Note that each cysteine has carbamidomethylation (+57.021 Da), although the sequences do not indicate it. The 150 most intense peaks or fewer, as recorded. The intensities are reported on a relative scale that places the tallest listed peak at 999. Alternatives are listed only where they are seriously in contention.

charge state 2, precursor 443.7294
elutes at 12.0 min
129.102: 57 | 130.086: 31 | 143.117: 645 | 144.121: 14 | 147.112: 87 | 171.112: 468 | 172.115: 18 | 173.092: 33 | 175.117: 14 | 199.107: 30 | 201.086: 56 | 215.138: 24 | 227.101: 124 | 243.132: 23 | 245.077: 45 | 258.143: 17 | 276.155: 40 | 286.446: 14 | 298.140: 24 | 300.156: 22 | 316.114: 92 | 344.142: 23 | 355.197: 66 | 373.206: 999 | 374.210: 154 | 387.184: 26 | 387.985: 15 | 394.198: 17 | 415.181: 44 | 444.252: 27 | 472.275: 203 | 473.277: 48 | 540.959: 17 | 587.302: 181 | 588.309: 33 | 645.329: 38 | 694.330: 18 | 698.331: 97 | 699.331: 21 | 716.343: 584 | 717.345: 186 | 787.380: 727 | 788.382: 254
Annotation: y1-H2O (129.10); y1-NH3 (130.09); a2 (143.12); a2 iso1 (144.12); y1 (147.11); b2 (171.11); b2 iso1 (172.12); internal-AE-CO (173.09); internal-PE-CO (199.11); internal-AE (201.09); internal-PE (227.10); internal-ED (245.08); y2-H2O (258.14); y2 (276.16); b3 (300.16); internal-AED (316.11); internal-EDV (344.14); y3-H2O (355.20); y3 (373.21); y3 iso1 (374.21); a4 (387.18); y7++ (394.20); b4 (415.18); y4 (472.28); y4 iso1 (473.28); y5 (587.30); y5 iso1 (588.31); y6-H2O (698.33); y6-H2O iso1 (699.33); y6 (716.34); y6 iso1 (717.35); y7 (787.38); y7 iso1 (788.38)
Assignment: VAEDVPEK 99%
Elemental formula: C38H63N9O15
Calculated monoisotopic mass: 885.4444 Da
Share of listed intensity explained: 96%
Bond coverage: 7 of 7
Source protein: ATP-dependent RNA helicase glh-4 (glh-4, O76743)
Protein positions: 16-23
Measured neutral mass: 885.444 Da
Stretches of unproven order: none

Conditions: The specimen is from Caenorhabditis elegans. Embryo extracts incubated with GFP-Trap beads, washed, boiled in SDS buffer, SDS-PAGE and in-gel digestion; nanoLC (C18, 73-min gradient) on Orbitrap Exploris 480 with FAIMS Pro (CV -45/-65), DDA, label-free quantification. Experimental condition: material: embryos; treatment: heat stress (26 °C); extract: GFP-Trap immunoprecipitation. The digest was prepared with trypsin. Instrument: Orbitrap Exploris 480 (fragmentation by HCD).